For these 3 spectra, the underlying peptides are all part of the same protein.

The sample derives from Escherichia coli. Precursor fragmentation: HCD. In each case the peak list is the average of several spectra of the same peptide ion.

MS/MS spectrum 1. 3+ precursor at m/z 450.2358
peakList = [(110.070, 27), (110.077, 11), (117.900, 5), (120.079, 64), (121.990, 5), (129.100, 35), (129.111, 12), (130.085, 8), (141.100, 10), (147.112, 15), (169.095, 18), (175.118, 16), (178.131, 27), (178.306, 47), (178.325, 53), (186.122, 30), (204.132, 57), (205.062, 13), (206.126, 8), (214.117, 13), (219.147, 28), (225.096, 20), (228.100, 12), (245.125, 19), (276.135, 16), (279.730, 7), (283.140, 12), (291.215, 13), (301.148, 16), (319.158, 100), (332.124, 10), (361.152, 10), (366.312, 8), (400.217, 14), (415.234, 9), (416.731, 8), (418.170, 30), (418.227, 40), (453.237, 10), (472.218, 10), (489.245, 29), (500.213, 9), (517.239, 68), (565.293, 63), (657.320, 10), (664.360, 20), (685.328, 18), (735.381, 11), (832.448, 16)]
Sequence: NVM[+15.9949]GVPAVFVN[+0.9840]GK
ID confidence: almost certain
Fragment assignments: Imm-F 120.079, y1-H2O 129.100, y1-NH3 130.085, internal PA-CO 141.100, y1 147.112, internal PA 169.095, a2 186.122, y2 204.132, internal M[+15.9949]G 205.062, b2 214.117, y3-H2O 301.148, y3 319.158, b3 361.152, y4-H2O 400.217, internal PAVF 415.234, y8²⁺ 416.731, b4 418.170, y4 418.227, b5-CH4SO 453.237, a5 489.245, b5-NH3 500.213, b5 517.239, y5 565.293, y6 664.360, b7 685.328, y8 832.448

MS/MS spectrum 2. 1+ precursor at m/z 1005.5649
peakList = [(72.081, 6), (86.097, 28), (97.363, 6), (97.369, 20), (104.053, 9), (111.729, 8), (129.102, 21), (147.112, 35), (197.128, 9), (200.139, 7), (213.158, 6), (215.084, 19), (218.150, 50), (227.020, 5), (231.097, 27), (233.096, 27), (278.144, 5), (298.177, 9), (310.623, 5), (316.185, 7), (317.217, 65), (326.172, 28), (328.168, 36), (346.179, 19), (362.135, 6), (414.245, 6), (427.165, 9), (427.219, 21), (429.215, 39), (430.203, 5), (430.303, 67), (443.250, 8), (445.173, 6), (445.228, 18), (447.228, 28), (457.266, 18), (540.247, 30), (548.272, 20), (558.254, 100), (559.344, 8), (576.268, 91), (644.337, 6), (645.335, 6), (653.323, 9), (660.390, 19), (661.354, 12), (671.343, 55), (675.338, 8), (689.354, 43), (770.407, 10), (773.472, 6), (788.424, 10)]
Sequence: MTLTEIVAK
ID confidence: almost certain
Fragment assignments: Imm-V 72.081, Imm-L/I 86.097, Imm-M 104.053, y1-H2O 129.102, y1 147.112, y2-H2O 200.139, internal IV 213.158, y2 218.150, internal TE 231.097, b2 233.096, internal TLT-H2O 298.177, internal TLT 316.185, y3 317.217, b3 346.179, b4-H2O 429.215, y4 430.303, internal TEIV 443.250, internal TLTE 445.228, b4 447.228, internal LTEI 457.266, a5 548.272, b5-H2O 558.254, y5 559.344, b5 576.268, y6 660.390, a6 661.354, b6-H2O 671.343, b6 689.354, b7-H2O 770.407, y7 773.472, b7 788.424

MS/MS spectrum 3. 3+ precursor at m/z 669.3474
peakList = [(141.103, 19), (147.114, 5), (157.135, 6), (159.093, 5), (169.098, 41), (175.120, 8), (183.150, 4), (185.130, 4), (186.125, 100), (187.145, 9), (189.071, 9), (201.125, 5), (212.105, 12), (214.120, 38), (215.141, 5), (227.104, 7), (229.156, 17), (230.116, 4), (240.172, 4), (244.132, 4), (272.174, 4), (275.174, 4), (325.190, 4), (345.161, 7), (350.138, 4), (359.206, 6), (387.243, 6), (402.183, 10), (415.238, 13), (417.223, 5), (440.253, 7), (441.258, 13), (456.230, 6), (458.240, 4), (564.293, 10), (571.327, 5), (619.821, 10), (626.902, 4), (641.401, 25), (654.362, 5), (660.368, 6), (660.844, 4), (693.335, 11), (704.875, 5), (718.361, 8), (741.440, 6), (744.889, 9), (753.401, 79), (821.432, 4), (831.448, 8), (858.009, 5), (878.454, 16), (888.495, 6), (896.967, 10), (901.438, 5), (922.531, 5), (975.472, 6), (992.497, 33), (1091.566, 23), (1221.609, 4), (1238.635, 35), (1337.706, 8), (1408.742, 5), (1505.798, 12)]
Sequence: NVMGVPAVFVNGKEFGQGR
ID confidence: almost certain
Fragment assignments: internal PA-CO 141.103, internal PA 169.098, y1 175.120, a2 186.125, internal MG 189.071, b2 214.120, internal GVPA 325.190, b3 345.161, b4 402.183, internal PAVF 415.238, y4 417.223, y5 564.293, y11²⁺ 619.821, y12-NH3²⁺ 660.844, y6 693.335, y13²⁺ 704.875, y14-NH3²⁺ 744.889, y14²⁺ 753.401, y7 821.432, y16²⁺ 831.448, y8 878.454, y17²⁺ 896.967, y9-NH3 975.472, y9 992.497, y10 1091.566, y11-NH3 1221.609, y11 1238.635, y12 1337.706, y13 1408.742, y14 1505.798

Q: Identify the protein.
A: Alkyl hydroperoxide reductase subunit F (ahpF, P35340).

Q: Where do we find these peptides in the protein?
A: NVMGVPAVFVNGK (167-179), NVMGVPAVFVNGKEFGQGR (167-185), MTLTEIVAK (186-194).

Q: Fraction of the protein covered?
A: 5% coverage, from 28 of 521 residues.